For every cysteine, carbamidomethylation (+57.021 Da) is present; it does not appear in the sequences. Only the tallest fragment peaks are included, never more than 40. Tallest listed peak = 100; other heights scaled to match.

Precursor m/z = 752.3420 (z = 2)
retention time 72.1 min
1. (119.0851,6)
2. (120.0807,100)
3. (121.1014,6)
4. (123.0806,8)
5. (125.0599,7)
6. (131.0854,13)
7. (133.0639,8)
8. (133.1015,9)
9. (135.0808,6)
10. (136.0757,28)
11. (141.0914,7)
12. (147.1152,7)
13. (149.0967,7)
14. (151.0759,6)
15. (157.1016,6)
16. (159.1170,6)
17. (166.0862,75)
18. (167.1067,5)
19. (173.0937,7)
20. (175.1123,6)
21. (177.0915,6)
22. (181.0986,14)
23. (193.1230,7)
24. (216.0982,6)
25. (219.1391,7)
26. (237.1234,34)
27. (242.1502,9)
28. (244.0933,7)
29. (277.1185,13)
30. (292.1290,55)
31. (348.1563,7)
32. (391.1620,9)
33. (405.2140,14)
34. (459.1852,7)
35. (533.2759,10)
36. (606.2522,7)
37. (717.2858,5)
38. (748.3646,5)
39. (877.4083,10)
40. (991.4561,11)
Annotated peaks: 166.0862 [y1 +F], 237.1234 [y2 +A], 292.1290 [b2 +YQ], 405.2140 [b3 +L], 533.2759 [b4 +Q], 748.3646 [b6 +SQ], 877.4083 [b7 +E], 991.4561 [b8 +N], 348.1563 [y3-H2O], 216.0982 [int QS], 242.1502 [int QL], 244.0933 [int EN], 277.1185 [int FE], 391.1620 [int ENF], 459.1852 [int SQEN], 120.0807 [imm F], 136.0757 [imm Y]
First choice: YQLQSQENFEAF [high]
PTMs: none | Molecular formula: C68H94N16O23 | Intensity explained: 71% | Backbone bonds with an ion: 8 of 11 | Protein match: Fatty acid-binding protein, liver (FABP1, P07148) | Protein's organism: Homo sapiens | Neutral mass: 1502.669 Da | Stretches of unproven order: Y1-Q2, S5-Q6, F9-E10

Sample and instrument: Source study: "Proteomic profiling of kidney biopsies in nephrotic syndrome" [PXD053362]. Material from Homo sapiens was analysed. Sample details: material: laser-microdissected kidney biopsy tissue (FFPE); clinical group: idiopathic nephrotic syndrome. The protease used was trypsin. These are HCD spectra acquired on Orbitrap Exploris 480.